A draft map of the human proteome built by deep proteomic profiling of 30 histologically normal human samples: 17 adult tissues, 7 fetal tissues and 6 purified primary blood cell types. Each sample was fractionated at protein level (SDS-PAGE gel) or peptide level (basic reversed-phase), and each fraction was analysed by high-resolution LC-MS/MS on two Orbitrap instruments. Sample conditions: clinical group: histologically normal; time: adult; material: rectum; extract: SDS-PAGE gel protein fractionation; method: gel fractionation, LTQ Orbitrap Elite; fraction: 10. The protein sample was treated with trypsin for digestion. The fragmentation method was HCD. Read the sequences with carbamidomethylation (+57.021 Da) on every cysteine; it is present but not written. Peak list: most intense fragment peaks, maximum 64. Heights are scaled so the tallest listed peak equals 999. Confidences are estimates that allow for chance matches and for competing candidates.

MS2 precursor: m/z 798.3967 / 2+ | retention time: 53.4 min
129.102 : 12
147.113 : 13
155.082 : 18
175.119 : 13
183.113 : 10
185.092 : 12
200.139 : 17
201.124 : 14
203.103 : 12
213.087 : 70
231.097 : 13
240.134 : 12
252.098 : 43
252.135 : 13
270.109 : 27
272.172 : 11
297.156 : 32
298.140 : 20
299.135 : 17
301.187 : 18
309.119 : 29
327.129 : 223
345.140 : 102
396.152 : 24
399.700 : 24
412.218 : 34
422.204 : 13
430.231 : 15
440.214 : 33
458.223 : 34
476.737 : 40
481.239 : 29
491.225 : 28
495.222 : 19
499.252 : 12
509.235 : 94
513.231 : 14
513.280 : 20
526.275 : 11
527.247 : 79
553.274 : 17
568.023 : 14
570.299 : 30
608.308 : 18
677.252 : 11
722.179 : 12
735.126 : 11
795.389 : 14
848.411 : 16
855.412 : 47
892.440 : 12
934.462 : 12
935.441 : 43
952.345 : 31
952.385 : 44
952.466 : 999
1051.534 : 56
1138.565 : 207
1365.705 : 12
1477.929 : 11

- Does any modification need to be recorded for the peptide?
  Yes, the peptide is modified: acetylation on the N-terminus.

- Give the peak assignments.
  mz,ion
175.119,y1 +R
272.172,y2 +P
513.280,y5 +PSG
570.299,y6 +G
399.700,y8^2 +PM
855.412,y9 +G
952.466,y10 +P
476.737,y10^2
1051.534,y11 +V
526.275,y11^2
1138.565,y12 +S
231.097,b2 +[+42.0106]-ST
345.140,b4 +GG
458.223,b5 +I
553.274,y6-17
934.462,y10-18
935.441,y10-17
213.087,b2-18
270.109,b3-18
327.129,b4-18
440.214,b5-18
527.247,b6-18
203.103,a2
430.231,a5
155.082,internal PG
183.113,internal IS-18
185.092,internal PS
201.124,internal IS
252.135,internal PGP
299.135,internal GPSG

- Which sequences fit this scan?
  {"[+42.0106]-STGGISVPGPMGPSGPR": "99%"}

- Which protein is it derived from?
  Collagen alpha-1(I) chain (COL1A1, P02452), residues 171 to 187.

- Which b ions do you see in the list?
  b2, b4 and b5.

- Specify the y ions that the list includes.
  y1, y2, y5, y6, y8, y9, y10, y11 and y12.